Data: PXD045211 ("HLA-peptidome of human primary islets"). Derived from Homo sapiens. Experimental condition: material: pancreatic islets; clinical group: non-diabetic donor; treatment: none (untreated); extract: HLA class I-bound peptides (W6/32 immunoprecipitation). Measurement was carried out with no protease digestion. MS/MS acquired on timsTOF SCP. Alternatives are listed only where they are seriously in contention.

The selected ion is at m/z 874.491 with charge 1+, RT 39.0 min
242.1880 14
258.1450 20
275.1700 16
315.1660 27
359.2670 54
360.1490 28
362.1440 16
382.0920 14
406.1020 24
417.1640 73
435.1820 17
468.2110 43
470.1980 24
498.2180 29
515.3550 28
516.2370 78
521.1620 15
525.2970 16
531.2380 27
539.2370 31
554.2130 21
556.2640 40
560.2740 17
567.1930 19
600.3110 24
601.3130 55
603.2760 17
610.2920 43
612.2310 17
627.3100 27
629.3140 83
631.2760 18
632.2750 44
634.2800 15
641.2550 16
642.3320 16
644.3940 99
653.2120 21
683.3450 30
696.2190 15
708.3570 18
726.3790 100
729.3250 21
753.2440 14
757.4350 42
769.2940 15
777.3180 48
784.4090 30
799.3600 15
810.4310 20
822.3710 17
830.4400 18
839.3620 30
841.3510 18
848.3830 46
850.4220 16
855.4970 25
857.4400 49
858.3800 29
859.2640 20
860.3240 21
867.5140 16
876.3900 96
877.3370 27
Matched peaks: {"359.2670": "y3", "515.3550": "y5", "644.3940": "y6", "360.1490": "b3", "417.1640": "b4", "516.2370": "b5", "629.3140": "b6", "757.4350": "b7", "498.2180": "b5-H2O", "857.4400": "prec-NH3"}
Putative peptide: TEEGVIKV, probability 0.99
Modifications: none | Molecular formula: C38H67N9O14 | Matched intensity: 28% | Backbone bonds with an ion: 6 of 7 | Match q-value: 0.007 | Taxon: Homo sapiens | Measured neutral mass: 873.484 Da | Residues whose order the peaks leave open: T1-E2